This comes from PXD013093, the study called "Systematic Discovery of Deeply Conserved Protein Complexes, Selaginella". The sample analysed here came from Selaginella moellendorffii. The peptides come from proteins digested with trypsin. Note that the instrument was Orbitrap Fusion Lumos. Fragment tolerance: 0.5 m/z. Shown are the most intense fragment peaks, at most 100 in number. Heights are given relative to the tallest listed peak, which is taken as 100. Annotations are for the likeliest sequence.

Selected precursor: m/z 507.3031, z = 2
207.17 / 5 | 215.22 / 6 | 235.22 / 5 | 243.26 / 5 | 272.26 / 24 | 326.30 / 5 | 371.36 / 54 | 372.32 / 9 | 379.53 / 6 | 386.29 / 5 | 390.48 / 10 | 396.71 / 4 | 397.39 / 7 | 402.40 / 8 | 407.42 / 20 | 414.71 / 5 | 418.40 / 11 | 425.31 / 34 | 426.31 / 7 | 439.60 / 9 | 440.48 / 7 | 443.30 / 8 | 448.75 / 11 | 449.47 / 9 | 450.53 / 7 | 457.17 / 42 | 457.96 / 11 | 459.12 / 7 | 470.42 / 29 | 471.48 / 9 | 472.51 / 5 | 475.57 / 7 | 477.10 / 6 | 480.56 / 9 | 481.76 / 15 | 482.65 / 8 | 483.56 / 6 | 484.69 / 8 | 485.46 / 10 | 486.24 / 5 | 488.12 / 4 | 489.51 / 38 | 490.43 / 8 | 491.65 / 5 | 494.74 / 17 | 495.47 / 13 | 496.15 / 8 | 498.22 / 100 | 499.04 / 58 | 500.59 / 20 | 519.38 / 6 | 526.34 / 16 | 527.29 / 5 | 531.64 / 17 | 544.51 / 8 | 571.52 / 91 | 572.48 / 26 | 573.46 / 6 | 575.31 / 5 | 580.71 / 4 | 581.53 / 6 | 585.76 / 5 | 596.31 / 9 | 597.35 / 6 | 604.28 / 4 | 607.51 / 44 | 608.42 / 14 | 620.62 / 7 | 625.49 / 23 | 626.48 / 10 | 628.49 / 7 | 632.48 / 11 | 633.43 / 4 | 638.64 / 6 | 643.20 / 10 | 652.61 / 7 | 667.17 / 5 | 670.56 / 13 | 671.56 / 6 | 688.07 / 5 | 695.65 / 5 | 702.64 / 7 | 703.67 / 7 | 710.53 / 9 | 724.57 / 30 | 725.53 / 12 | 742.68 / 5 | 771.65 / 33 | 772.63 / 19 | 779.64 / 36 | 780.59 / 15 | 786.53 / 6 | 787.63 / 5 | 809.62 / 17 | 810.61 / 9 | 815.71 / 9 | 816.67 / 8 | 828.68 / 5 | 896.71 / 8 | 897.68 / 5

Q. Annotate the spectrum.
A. [(272.26, "y2 +PR"), (371.36, "y3 +V"), (470.42, "y4 +V"), (571.52, "y5 +T"), (670.56, "y6 +V"), (771.65, "y7 +T"), (243.26, "b2 +EI"), (443.30, "b4 +TV"), (544.51, "b5 +T"), (742.68, "b7 +VV"), (652.61, "y6-H2O"), (326.30, "b3-H2O"), (425.31, "b4-H2O"), (526.34, "b5-H2O"), (625.49, "b6-H2O"), (724.57, "b7-H2O"), (215.22, "a2"), (498.22, "precursor-H2O^2+"), (372.32, "y3 isotope"), (426.31, "b4-H2O isotope"), (471.48, "y4 isotope"), (527.29, "b5-H2O isotope"), (572.48, "y5 isotope"), (626.48, "b6-H2O isotope"), (671.56, "y6 isotope"), (725.53, "b7-H2O isotope"), (772.63, "y7 isotope")]

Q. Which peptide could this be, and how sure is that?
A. EITVTVVPR (high)

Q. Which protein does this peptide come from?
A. MHD1 domain-containing protein (SELMODRAFT_439785, D8R798), residues 1124 to 1132; number of other genes with the same peptide: 1.

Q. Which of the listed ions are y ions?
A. y2, y3, y4, y5, y6 and y7.

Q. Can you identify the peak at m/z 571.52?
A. The peak at m/z 571.52 belongs to y5, i.e. the last 5 residues (TVVPR), charge 1+.